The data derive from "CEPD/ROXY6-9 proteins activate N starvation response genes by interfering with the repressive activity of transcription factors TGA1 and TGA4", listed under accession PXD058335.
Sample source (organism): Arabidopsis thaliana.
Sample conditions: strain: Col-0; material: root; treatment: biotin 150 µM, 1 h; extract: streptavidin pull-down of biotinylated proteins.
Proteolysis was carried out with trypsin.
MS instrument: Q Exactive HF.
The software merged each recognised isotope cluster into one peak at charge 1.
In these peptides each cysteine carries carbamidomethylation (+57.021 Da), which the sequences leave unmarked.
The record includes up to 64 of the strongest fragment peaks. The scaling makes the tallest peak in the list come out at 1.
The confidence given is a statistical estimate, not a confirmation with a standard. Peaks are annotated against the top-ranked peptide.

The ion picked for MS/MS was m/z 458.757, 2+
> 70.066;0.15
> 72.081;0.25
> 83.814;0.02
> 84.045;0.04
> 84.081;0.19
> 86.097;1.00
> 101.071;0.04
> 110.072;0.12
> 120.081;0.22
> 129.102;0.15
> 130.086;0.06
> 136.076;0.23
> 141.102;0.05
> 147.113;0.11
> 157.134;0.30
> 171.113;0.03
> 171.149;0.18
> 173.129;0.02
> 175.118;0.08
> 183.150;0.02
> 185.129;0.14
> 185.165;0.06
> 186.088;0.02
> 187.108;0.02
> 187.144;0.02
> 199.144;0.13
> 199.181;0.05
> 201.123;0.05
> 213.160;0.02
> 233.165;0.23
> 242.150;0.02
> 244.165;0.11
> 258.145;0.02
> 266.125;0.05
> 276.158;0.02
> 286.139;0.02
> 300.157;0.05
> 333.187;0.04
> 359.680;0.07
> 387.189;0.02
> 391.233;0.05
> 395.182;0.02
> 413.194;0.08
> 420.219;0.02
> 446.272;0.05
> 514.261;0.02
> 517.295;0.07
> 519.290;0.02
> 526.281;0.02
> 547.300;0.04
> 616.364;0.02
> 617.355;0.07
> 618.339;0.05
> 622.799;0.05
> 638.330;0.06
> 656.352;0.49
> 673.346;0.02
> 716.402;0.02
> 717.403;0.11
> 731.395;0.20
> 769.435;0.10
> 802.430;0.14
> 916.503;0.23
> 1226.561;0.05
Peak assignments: 147.11 [y1], 244.17 [y2], 391.23 [y3], 519.29 [y4], 656.35 [y5], 769.44 [y6], 526.28 [b4], 673.35 [b5], 129.10 [y1-H2O], 130.09 [y1-NH3], 233.17 [a2], 916.50 [prec], 266.13 [internal HQ], 413.19 [internal HQF], 70.07 [imm(P)], 84.05 [imm(Q-NH3)], 84.08 [imm(K-NH3)], 86.10 [imm(L/I)], 101.07 [imm(Q)], 110.07 [imm(H)], 120.08 [imm(F)]
Candidate: FIHQFPK [0.99]
Mods: none | Calculated mass: 915.4967 Da | Intensity explained: 54% | Precursor neutral mass: 915.499 Da | Order not fixed by the main ion series: none